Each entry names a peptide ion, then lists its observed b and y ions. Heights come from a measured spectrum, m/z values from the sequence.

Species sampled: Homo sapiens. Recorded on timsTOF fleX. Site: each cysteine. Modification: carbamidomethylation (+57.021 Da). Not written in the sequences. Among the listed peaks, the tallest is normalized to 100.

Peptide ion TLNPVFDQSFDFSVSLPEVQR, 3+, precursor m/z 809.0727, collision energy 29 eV
215.139[32%] [b2] 314.674[16%] [y5^2] 329.182[83%] [b3] 464.267[30%] [y8^2] 507.783[90%] [y9^2] 525.303[40%] [b5]
628.341[61%] [y5] 638.830[48%] [y11^2] 672.372[50%] [b6] 712.364[35%] [y12^2] 741.425[27%] [y6] 787.398[20%] [b7]
828.457[100%] [y7] 915.457[27%] [b8] 927.526[49%] [y8] 1002.489[19%] [b9] 1014.558[17%] [y9] 1106.039[27%] [y19^2]
1264.584[5%] [b11] 1411.653[28%] [b12] 1684.785[6%] [b15]

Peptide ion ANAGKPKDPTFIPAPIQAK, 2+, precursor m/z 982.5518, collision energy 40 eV
442.241[100%] [b5] 724.435[75%] [y7] 782.416[32%] [b8] 984.588[78%] [y9] 1182.688[14%] [y11] 1240.668[64%] [b12]
1522.863[71%] [y14]

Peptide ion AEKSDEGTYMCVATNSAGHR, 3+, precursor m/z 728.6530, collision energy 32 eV
371.683[40%] [y7^2] 407.202[100%] [y8^2] 440.236[21%] [y4] 527.268[10%] [y5] 531.241[32%] [b5] 536.751[58%] [y10^2]
602.271[37%] [y11^2] 636.747[43%] [b11^2] 641.311[6%] [y6] 660.284[9%] [b6] 683.803[30%] [y12^2] 721.800[27%] [b13^2]
734.327[28%] [y13^2] 742.359[31%] [y7] 762.838[42%] [y14^2] 813.396[43%] [y8] 818.353[20%] [b8] 912.465[25%] [y9]
928.389[50%] [y17^2] 981.416[22%] [b9] 992.436[46%] [y18^2] 1005.420[9%] [b19^2] 1072.495[27%] [y10] 1112.456[18%] [b10]
1203.536[6%] [y11] 1272.487[9%] [b11] 1371.556[36%] [b12]

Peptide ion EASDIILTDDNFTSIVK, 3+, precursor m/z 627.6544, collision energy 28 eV
403.146[23%] [b4] 404.732[57%] [y7^2] 446.297[78%] [y4] 516.230[44%] [b5] 547.345[54%] [y5] 570.283[83%] [y10^2]
626.825[80%] [y11^2] 629.314[100%] [b6] 683.367[31%] [y12^2] 694.413[32%] [y6] 742.398[43%] [b7] 797.422[83%] [y14^2]
808.456[96%] [y7] 843.446[21%] [b8] 923.483[53%] [y8] 1038.510[40%] [y9] 1073.500[21%] [b10] 1139.558[51%] [y10]
1252.642[23%] [y11]

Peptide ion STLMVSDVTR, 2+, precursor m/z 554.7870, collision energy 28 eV
302.171[30%] [b3] 375.235[11%] [y3] 433.212[55%] [b4] 490.262[32%] [y4] 532.280[25%] [b5] 577.294[100%] [y5]
676.362[83%] [y6] 807.403[78%] [y7] 833.407[20%] [b8] 920.487[32%] [y8] 934.455[30%] [b9] 1021.535[14%] [y9]

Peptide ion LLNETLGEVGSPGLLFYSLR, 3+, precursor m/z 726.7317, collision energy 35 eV
343.187[88%] [y5^2] 375.235[42%] [y3] 470.261[36%] [b4] 533.308[66%] [y9^2] 538.298[26%] [y4] 571.309[58%] [b5]
576.824[36%] [y10^2] 605.335[40%] [y11^2] 684.393[8%] [b6] 685.367[100%] [y5] 741.414[33%] [b7] 798.451[97%] [y6]
804.443[8%] [y15^2] 870.457[38%] [b8] 911.535[40%] [y7] 968.556[8%] [y8] 969.525[16%] [b9] 1026.547[39%] [b10]
1065.609[59%] [y9] 1113.579[30%] [b11] 1152.641[31%] [y10] 1209.663[21%] [y11] 1308.731[21%] [y12]

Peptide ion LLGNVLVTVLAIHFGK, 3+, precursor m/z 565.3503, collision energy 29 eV
284.197[32%] [b3] 336.695[52%] [y6^2] 351.203[49%] [y3] 398.240[40%] [b4] 488.262[100%] [y4] 497.308[72%] [b5]
542.829[39%] [y10^2] 599.371[42%] [y11^2] 601.346[44%] [y5] 610.392[42%] [b6] 648.906[56%] [y12^2] 672.383[22%] [y6]
709.461[8%] [b7] 734.438[37%] [y14^2] 785.467[72%] [y7] 790.980[24%] [y15^2] 810.508[45%] [b8] 884.535[14%] [y8]
909.577[30%] [b9] 985.583[49%] [y9] 1084.651[35%] [y10] 1197.735[49%] [y11]

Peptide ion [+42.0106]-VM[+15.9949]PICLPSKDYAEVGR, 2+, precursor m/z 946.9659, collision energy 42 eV
289.122[33%] [b2] 331.209[43%] [y3] 386.174[44%] [b3] 460.251[43%] [y4] 499.258[56%] [b4] 531.289[22%] [y5]
659.289[41%] [b5] 694.352[54%] [y6] 772.373[62%] [b6] 809.379[55%] [y7] 869.426[43%] [b7] 937.474[48%] [y8]
1024.506[39%] [y9] 1121.559[100%] [y10] 1199.580[60%] [b10] 1234.643[34%] [y11] 1394.673[5%] [y12] 1562.723[5%] [b13]
1604.810[31%] [y14]

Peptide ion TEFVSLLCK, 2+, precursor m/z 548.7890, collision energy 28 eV
231.098[33%] [b2] 307.143[32%] [y2] 378.166[33%] [b3] 420.228[30%] [y3] 477.234[5%] [b4] 533.312[20%] [y4]
620.344[72%] [y5] 677.350[27%] [b6] 719.412[57%] [y6] 866.480[100%] [y7] 995.523[9%] [y8]

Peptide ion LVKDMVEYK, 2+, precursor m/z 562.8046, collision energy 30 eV
310.176[15%] [y2] 439.219[13%] [y3] 456.282[18%] [b4] 538.287[7%] [y4] 587.322[12%] [b5] 669.328[55%] [y5]
686.391[13%] [b6] 784.355[63%] [y6] 815.433[14%] [b7] 912.450[100%] [y7] 978.496[8%] [b8] 1011.518[30%] [y8]

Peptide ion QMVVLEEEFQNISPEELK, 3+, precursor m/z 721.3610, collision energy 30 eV
359.175[27%] [b3] 458.243[62%] [b4] 615.335[66%] [y5] 700.370[55%] [b6] 702.367[100%] [y6] 815.451[44%] [y7]
829.412[75%] [b7] 852.920[67%] [y14^2] 929.494[62%] [y8] 958.455[54%] [b8] 1105.523[9%] [b9]